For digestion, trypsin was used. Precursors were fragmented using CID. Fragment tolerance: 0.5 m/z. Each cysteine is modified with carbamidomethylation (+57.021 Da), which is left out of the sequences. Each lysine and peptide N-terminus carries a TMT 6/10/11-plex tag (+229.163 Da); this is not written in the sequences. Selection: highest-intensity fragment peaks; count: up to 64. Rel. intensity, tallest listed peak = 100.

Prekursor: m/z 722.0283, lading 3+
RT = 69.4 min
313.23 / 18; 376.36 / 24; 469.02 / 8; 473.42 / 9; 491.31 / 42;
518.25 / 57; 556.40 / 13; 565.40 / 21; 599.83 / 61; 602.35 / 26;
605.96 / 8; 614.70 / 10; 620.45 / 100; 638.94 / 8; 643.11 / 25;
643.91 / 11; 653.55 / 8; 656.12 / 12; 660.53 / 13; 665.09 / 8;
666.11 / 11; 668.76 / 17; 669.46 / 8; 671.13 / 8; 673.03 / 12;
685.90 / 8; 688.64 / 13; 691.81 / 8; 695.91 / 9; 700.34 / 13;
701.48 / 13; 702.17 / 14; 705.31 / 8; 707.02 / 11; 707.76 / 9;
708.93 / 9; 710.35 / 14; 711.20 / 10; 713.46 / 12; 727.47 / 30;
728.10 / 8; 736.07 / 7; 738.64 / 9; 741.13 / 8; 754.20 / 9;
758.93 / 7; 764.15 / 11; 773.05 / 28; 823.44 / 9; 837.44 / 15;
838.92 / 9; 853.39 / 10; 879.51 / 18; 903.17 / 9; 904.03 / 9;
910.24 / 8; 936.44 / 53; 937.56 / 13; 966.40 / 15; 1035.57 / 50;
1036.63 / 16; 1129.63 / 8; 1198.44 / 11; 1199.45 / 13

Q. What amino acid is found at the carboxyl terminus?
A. K, lysine.

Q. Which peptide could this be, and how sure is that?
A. EMEFGIVYSCVEDK (confidence 0.99)

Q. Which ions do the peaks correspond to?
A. 376.36 -> y1 | 491.31 -> y2 | 518.25 -> b7++ | 565.40 -> y7++ | 599.83 -> b8++ | 614.70 -> y8++ | 620.45 -> y3 | 671.13 -> y9++ | 700.34 -> y10++ | 701.48 -> y4-H2O | 773.05 -> b11++ | 823.44 -> b5 | 837.44 -> b12++ | 879.51 -> y5 | 936.44 -> b6 | 937.56 -> b6 M+1 | 966.40 -> y6 | 1035.57 -> b7 | 1036.63 -> b7 M+1 | 1129.63 -> y7 | 1198.44 -> b8